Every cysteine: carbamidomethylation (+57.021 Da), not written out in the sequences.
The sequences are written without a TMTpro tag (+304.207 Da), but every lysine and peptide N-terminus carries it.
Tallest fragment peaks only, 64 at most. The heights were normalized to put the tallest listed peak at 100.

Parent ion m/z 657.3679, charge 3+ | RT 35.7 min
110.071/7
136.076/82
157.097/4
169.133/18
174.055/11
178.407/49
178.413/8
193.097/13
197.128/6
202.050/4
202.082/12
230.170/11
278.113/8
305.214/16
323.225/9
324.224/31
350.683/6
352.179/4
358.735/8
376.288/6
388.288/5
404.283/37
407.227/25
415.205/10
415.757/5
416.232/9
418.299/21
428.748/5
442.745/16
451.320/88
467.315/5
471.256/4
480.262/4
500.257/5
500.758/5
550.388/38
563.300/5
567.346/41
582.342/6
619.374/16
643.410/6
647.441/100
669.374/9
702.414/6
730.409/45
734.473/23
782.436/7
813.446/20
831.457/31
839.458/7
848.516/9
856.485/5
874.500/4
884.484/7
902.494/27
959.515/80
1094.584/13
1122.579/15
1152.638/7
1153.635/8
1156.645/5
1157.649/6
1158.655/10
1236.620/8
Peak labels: 451.320 is y(1) +K, 550.388 is y(2) +V, 647.441 is y(3) +P, 324.224 is y(3)²⁺, 734.473 is y(4) +S, 848.516 is y(5) +N, 404.283 is b(1) +V, 567.346 is b(2) +Y, 730.409 is b(3) +Y, 831.457 is b(4) +T, 902.494 is b(5) +A, 959.515 is b(6) +G, 1122.579 is b(7) +Y, 1236.620 is b(8) +N, 358.735 is y(4)-H2O²⁺, 415.757 is y(5)-H2O²⁺, 813.446 is b(4)-H2O, 884.484 is b(5)-H2O, 376.288 is a(1), 702.414 is a(3), 874.500 is a(5), 1094.584 is a(7), 169.133 is PV-CO internal, 197.128 is PV internal, 202.082 is NS internal, 278.113 is YN internal, 136.076 is immonium Y, 305.214 is whole tag
Rank 1: VYYTAGYNSPVK
Est. probability: 0.99
PTMs: only the fixed ones | Chemical formula: C80[13C]14H142N16[15N]4O25 | Theoretical neutral mass: 1969.0806 Da | Precursor mass error: +0.6 ppm | Share of listed intensity explained: 70% | Bond coverage: 11 of 11 | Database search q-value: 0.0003 | Protein match: Heme-binding protein 2 (HEBP2, Q9Y5Z4) | Protein's organism: Homo sapiens | Measured neutral mass: 1969.082 Da | Order not fixed by the main ion series: none

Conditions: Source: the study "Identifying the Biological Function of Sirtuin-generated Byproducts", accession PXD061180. The sample was prepared from Homo sapiens. Sample conditions: strain: HCT116; material: cell lysate; extract: soluble fraction after 48-58 °C heat gradient; multiplexed treatments: water control, O-acetyl-ADP-ribose, ADP-ribose, nicotinamide, NAD, AMP (1 mM each). Cleavage enzyme: trypsin. How were the spectra acquired? On Orbitrap Fusion Lumos, using HCD.